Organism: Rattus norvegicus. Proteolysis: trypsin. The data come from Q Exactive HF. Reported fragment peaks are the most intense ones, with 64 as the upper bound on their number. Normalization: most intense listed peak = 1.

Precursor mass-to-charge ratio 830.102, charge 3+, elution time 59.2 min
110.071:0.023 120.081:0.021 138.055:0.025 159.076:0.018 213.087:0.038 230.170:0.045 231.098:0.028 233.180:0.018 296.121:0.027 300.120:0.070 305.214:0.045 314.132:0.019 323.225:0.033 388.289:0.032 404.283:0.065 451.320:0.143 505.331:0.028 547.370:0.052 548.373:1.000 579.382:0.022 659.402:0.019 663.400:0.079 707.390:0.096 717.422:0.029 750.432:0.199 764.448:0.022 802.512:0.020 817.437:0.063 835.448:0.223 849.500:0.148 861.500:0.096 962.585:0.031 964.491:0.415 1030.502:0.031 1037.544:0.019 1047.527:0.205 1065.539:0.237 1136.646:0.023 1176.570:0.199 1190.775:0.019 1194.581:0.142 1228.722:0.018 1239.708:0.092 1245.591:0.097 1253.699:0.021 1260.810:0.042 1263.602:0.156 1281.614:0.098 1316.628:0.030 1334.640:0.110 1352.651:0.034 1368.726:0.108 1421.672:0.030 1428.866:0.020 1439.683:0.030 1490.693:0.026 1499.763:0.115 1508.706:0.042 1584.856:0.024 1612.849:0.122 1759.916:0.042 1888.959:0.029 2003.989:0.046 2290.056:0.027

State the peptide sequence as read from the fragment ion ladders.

Taking the precursor at m/z 830.102 with its charge of 3+, we get a neutral mass of 2487.284 Da.

y ladder, read from the C-terminal end, beginning with water plus a proton (19.018):
y1 451.320: +432.302 = K(+304.21)
y2 548.373: +97.053 = P
y3 663.400: +115.027 = D
y4 750.432: +87.032 = S
y5 849.500: +99.068 = V
y6 962.585: +113.085 = L/I
y8 1136.646: +174.061 = perhaps S + S
Spacing between the final y ion and MH+: 1351.65 = unidentified residues

b-ion ladder, read starting at the N-terminus, from a single proton (1.007):
b1 404.283: +403.276 = V with the terminal +304.21
b2 505.331: +101.048 = T
b4 707.390: +202.059 = tentatively A + M, or D + S, order unknown
b5 835.448: +128.058 = Q
b6 964.491: +129.043 = E
b7 1065.539: +101.048 = T
b8 1194.581: +129.042 = E
b9 1281.614: +87.033 = S
b10 1352.651: +71.037 = A
b11 1439.683: +87.032 = S

From b 1439.683, y 962.585 and the neutral mass: 87.03 = S

These singly charged ions give only part of the sequence: (+304.21)-VT[202.059 Da]QETESASSLVSDPK(+304.21). Mass does not tell L from I, so L stands for either.

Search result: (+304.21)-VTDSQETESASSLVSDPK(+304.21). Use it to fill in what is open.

DS accounts for the 202.059 gap (calc. 202.059).
Peptide mass: 2487.284 Da (calculated).

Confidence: very strong, 99%
Peak labels:
451.320 → y1 +K(+304.21)
548.373 → y2 +P
663.400 → y3 +D
750.432 → y4 +S
849.500 → y5 +V
962.585 → y6 +L
1136.646 → y8 +SS
404.283 → b1 +(+304.21)-V
505.331 → b2 +T
707.390 → b4 +DS
835.448 → b5 +Q
964.491 → b6 +E
1065.539 → b7 +T
1194.581 → b8 +E
1281.614 → b9 +S
1352.651 → b10 +A
1439.683 → b11 +S
817.437 → b5-H2O
1047.527 → b7-H2O
1176.570 → b8-H2O
1263.602 → b9-H2O
1334.640 → b10-H2O
1421.672 → b11-H2O
1508.706 → b12-H2O
1037.544 → a7
159.076 → int(SA)
213.087 → int(DP)
231.098 → int(ET)
300.120 → int(SDP)
305.214 → tag ion
Probably co-isolated: (+304.21)-DSAQK(+304.21)DDMIFEDC(+57.02)GSM(+15.99)PSEPK(+304.21) [z=4] - y4 764.448, y5 861.500, b6 1253.699, b7 1368.726, b8 1499.763, b9 1612.849, b10 1759.916, b11 1888.959, b12 2003.989